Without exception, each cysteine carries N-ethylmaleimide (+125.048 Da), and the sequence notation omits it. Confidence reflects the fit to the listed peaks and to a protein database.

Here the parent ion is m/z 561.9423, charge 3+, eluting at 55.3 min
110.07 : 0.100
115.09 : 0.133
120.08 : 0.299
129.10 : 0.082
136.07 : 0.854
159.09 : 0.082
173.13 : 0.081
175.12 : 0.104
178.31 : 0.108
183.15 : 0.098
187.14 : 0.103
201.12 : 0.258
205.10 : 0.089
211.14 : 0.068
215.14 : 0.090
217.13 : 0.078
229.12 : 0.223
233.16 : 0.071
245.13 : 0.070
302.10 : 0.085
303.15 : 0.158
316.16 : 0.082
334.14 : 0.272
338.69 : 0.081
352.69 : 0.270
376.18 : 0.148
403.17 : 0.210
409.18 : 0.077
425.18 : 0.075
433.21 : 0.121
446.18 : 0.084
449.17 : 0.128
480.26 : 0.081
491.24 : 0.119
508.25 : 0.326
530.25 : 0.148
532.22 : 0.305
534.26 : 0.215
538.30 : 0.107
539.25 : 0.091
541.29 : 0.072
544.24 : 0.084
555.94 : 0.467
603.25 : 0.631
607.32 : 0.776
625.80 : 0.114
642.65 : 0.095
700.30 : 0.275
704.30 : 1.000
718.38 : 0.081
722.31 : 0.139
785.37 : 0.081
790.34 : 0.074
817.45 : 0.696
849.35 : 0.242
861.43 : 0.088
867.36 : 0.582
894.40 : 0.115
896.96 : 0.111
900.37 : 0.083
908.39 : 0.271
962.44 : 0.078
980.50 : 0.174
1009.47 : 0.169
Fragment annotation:
mz,ion
175.12,y1 +R
403.17,y2 +C
532.22,y3 +E
603.25,y4 +A
704.30,y5 +T
867.36,y6 +Y
539.25,y8 2+ +PL
409.18,b4
205.10,b4 2+
508.25,b5 +V
607.32,b6 +V
352.69,b7 2+ +P
817.45,b8 +L
541.29,b10 2+ +YT
849.35,y6-H2O
425.18,y6-H2O 2+
962.44,y7-H2O
530.25,y8-H2O 2+
129.10,a2
480.26,a5
555.94,precursor-H2O 3+
183.15,int(PL-CO)
211.14,int(PL)
110.07,immonium H
136.07,immonium Y
Peptide call: VGDHVVPLYTAECR
Conf.: 0.99
PTMs: only the fixed ones
Molecular formula: C74H114N20O23S
Theoretical neutral mass: 1682.8086 Da
Mass error: -2.1 ppm
Cleavages seen: 10 of 13
Observed mass: 1682.805 Da

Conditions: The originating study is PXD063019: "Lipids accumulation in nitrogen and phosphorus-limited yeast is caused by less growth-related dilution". The study's record names Yarrowia lipolytica and Rhodotorula toruloides. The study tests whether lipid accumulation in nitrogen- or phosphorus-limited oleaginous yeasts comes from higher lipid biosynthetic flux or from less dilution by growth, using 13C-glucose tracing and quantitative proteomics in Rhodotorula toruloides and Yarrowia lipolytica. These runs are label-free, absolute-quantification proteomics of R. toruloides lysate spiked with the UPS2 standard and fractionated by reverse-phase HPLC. Experimental condition: strain: IFO0880; material: cells; method: label-free data-dependent acquisition, Orbitrap Fusion Lumos. The sample was digested using trypsin. The method of fragmentation was HCD.